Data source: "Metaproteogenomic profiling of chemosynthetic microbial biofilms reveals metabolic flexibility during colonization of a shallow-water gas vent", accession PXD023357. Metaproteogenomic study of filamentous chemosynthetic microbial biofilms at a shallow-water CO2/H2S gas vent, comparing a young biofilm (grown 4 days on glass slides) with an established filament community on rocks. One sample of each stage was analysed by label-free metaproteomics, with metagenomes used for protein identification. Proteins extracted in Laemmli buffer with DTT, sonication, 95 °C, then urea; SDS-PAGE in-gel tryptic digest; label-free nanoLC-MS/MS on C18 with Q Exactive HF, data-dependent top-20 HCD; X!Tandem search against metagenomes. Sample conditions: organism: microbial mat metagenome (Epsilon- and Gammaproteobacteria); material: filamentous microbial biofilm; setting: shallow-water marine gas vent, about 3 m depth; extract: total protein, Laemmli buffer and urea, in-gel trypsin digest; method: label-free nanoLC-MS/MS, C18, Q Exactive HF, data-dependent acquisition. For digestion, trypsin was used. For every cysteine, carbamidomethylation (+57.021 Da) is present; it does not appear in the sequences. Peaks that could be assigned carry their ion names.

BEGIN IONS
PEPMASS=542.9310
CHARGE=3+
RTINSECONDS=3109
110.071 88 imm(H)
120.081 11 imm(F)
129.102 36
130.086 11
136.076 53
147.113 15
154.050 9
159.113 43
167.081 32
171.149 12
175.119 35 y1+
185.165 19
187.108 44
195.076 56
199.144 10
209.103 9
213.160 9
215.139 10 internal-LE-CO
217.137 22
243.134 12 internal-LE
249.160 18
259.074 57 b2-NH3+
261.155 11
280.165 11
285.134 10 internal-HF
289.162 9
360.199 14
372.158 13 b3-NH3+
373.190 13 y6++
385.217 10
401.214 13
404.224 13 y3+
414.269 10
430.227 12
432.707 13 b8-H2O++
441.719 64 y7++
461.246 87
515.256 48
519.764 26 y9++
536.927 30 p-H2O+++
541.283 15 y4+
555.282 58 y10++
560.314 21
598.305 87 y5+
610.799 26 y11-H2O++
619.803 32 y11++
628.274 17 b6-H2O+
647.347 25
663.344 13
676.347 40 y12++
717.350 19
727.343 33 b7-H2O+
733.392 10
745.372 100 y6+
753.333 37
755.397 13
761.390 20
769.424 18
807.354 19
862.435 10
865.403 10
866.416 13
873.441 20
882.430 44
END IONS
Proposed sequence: QM[Oxidation]LEAGVHFGHQTR
Reliability: 99%
Alternative assignments: none close
PTMs: oxidation on M2 | Chemical formula: C69H107N23O21S | Precursor mass error: -1.3 ppm | Intensity explained: 47% | Bond coverage: 10 of 13 | Neutral mass: 1625.771 Da | Residues whose order the peaks leave open: Q1-M2, G6-V7, Q12-T13